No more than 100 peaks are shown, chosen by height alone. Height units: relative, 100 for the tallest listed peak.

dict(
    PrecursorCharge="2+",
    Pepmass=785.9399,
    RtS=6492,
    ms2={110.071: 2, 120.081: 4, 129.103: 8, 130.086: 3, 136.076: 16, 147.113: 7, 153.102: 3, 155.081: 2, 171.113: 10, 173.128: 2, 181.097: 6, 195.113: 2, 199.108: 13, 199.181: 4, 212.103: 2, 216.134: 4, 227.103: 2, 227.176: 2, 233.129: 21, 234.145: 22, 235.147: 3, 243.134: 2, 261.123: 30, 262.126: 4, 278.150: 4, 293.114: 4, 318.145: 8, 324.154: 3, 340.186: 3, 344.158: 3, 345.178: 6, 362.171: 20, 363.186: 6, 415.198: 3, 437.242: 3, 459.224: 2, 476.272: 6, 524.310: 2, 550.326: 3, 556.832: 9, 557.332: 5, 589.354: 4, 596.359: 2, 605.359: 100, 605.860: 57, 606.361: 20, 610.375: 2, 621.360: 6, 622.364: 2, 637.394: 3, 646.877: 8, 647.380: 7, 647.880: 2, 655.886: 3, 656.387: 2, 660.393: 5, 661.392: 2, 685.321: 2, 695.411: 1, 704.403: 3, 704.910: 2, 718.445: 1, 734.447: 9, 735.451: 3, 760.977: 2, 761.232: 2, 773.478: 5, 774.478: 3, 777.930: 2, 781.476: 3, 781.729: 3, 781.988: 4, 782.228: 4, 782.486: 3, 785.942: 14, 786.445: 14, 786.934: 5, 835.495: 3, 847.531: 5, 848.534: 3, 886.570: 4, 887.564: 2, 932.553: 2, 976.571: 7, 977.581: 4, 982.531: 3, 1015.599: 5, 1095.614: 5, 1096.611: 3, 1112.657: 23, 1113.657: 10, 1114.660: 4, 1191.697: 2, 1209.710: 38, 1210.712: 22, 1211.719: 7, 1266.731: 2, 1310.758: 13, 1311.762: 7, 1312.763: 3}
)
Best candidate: YPTPPELLAIIESK
ID confidence: 99%
PTMs: none; Error: -0.1 ppm; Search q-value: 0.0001; Protein match: Rdx family protein (GL50803_008394, A0A644F1W7); Neutral mass: 1569.865 Da; Residues the ladder does not order: none
Peak labels:
  605.359 y11++
  605.860 y11++ 13C
  1209.710 y11
  261.123 b2
  1112.657 y10
  1210.712 y11 13C
  234.145 y2
  233.129 a2
  362.171 b3
  606.361 y11++ 13C2
  136.076 Imm-Y
  785.942 precursor++
  786.445 precursor++ 13C
  1310.758 y12
  199.108 internal-PT
  1113.657 y10 13C
  171.113 internal-PT-CO
  556.832 y10++
  646.877 y12-H2O++
  129.103 y1-H2O
  1311.762 y12 13C
  147.113 y1
  647.380 y12-H2O++ 13C
  1211.719 y11 13C2
  345.178 y3-H2O
  363.186 y3
  181.097 internal-PT-H2O
  621.360 internal-PPELLA
  476.272 y4
  660.393 y6
  773.478 y7
  1095.614 b10
  557.332 y10++ 13C
  1015.599 y9
  216.134 y2-H2O
  886.570 y8
  589.354 y5
  199.181 internal-LL-CO
  1114.660 y10 13C2
  262.126 b2 13C
  344.158 b3-H2O
  982.531 b9
  704.403 y13++
  324.154 internal-PPE
  130.086 y1-NH3
  550.326 internal-PPELL
  437.242 internal-PPEL
  655.886 y12++
  637.394 internal-PELLAI
  1312.763 y12 13C2
  774.478 y7 13C
  1096.611 b10 13C
  235.147 y2 13C
  340.186 internal-PEL
  656.387 y12++ 13C
  227.103 internal-PE
  227.176 internal-LL
  195.113 internal-PP
  524.310 internal-PELLA
  647.880 y12-H2O++ 13C2
  596.359 y11-H2O++
  704.910 y13++ 13C
  1191.697 y11-H2O
  622.364 internal-PPELLA 13C
  661.392 y6 13C
  243.134 internal-EL
  685.321 b6
  459.224 b4
  695.411 y13-H2O++

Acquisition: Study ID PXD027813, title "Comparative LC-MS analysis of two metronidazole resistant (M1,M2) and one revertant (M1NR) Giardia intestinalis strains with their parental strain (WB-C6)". Source organism: Giardia lamblia ATCC 50803. Recorded for this sample: material: trophozoite cells; medium: TYI-S-33; strain: WB-C6; genotype: parental, metronidazole sensitive. Peptides were produced with trypsin as the protease. Acquired on Q Exactive Plus with HCD.